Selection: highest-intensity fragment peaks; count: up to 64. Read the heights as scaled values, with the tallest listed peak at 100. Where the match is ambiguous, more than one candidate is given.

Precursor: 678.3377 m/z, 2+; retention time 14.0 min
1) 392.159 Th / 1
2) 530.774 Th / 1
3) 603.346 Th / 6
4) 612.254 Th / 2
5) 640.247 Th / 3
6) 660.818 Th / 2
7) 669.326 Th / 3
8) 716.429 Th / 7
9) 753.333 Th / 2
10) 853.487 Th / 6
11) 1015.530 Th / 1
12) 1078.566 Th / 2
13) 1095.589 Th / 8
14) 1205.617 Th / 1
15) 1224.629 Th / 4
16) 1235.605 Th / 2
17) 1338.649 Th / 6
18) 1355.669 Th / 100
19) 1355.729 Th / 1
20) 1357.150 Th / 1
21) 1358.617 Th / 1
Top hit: MENQHLSLLDR (99%)
PTMs: none | Formula: C56H94N18O19S | Bond coverage: 5 of 10 | Source protein: YbjN domain-containing protein (Amuc_1940, B2UNN7) | Position in protein: 1-11 | Taxon: Akkermansia muciniphila | Measured neutral mass: 1354.661 Da
Peak assignments:
603.346: y5
612.254: a5
640.247: b5
716.429: y6
753.333: b6
853.487: y7
1078.566: y9-17
1095.589: y9
1224.629: y10
1355.669: prec

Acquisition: Organism(s): Akkermansia muciniphila ATCC BAA-835. Recorded for this sample: strain: ATCC BAA-835; treatment: monoculture; medium: BHI base medium; material: cell pellet; time: 24 h. Protein cleavage by trypsin. MS used: timsTOF Pro.